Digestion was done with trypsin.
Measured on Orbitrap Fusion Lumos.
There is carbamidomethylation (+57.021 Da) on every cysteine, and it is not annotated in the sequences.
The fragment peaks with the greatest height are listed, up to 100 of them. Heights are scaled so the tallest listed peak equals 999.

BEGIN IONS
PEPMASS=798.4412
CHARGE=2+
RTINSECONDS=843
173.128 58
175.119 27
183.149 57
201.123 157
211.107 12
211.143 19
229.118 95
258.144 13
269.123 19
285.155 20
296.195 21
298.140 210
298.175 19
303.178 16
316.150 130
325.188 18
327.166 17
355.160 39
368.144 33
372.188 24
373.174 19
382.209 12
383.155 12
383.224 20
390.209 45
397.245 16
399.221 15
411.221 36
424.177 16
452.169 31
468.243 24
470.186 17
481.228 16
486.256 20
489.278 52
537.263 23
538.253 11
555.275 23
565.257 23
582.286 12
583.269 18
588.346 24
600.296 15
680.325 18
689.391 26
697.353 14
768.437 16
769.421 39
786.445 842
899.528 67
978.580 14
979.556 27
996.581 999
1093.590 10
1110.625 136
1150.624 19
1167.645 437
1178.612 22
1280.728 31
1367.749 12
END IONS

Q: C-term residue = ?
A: Arginine, R.

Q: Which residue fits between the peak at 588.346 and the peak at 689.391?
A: The residue matching the gap of 101.045 is threonine (T), residue mass 101.048.

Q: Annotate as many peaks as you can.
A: 175.119 = y1 | 183.149 = PI-CO internal | 201.123 = a2 | 211.107 = b2-H2O | 211.143 = PI internal | 229.118 = b2 | 258.144 = SIG internal | 269.123 = GNP internal | 285.155 = IGN internal | 298.140 = b3-H2O | 298.175 = PTV internal | 303.178 = y3 | 316.150 = b3 | 325.188 = NPI internal | 372.188 = SIGN internal | 382.209 = IGNP internal | 390.209 = y4 | 397.245 = PTVV internal | 411.221 = b4-H2O | 468.243 = b5-H2O | 486.256 = b5 | 489.278 = y5 | 582.286 = b6-H2O | 583.269 = b6-NH3 | 588.346 = y6 | 600.296 = b6 | 680.325 = b7-NH3 | 689.391 = y7 | 697.353 = b7 | 768.437 = y8-H2O | 769.421 = y8-NH3 | 786.445 = y8 | 899.528 = y9 | 978.580 = y10-H2O | 979.556 = y10-NH3 | 996.581 = y10 | 1093.590 = y11-NH3 | 1110.625 = y11 | 1150.624 = y12-NH3 | 1167.645 = y12 | 1280.728 = y13 | 1367.749 = y14

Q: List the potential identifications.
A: DLSIGNPIPTVVSGAR (secure, 99%)

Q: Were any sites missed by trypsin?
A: No.

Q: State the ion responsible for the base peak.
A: What appears at m/z 996.581 is y10, namely the last 10 residues (PIPTVVSGAR), charge 1+.

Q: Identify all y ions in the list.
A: y1, y3, y4, y5, y6, y7, y8, y9, y10, y11, y12, y13 and y14.

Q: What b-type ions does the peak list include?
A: b2, b3, b5, b6 and b7.